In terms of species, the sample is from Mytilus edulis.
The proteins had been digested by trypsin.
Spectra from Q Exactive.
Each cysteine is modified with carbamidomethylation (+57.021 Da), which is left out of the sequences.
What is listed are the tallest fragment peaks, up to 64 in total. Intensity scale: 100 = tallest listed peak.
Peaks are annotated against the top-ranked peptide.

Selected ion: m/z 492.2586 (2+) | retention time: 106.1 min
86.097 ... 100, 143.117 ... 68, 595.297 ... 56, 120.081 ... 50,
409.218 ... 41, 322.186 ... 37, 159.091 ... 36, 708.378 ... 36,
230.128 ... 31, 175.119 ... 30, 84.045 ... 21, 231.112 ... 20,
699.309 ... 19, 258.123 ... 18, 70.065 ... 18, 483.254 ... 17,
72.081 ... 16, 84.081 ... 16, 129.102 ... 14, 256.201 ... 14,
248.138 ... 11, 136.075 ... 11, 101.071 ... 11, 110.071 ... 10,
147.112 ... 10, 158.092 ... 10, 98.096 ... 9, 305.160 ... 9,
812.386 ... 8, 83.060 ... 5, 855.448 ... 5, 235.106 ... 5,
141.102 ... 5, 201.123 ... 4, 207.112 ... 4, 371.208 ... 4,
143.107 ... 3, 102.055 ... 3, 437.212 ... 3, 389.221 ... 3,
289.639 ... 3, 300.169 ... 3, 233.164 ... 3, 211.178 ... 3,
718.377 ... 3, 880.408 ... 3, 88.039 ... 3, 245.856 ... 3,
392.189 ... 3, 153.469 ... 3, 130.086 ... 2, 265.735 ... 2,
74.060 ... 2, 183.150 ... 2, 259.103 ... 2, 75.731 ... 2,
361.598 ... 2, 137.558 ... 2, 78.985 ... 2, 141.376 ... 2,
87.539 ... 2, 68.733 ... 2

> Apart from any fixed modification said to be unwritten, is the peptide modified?
Negative.

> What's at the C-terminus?
The residue is arginine (R).

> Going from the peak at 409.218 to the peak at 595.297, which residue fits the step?
Here the gap is 186.079, a match for tryptophan (W) with its residue mass of 186.079.

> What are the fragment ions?
84.045 immonium Q-NH3
86.097 immonium L/I
101.071 a1+
120.081 immonium F
158.092 y1-NH3+
159.091 immonium W
175.119 y1+
207.112 int(SF-CO)
235.106 int(SF)
248.138 a2+
258.123 b2-H2O+
259.103 b2-NH3+
289.639 y4-NH3++
300.169 int(LW)
305.160 y2-NH3+
322.186 y2+
371.208 b3-H2O+
389.221 b3+
392.189 y3-NH3+
409.218 y3+
483.254 precursor-H2O++
595.297 y4+
708.378 y5+
855.448 y6+

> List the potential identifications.
- QFLWSFR (99%)

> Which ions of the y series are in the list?
y1, y2, y3, y4, y5 and y6.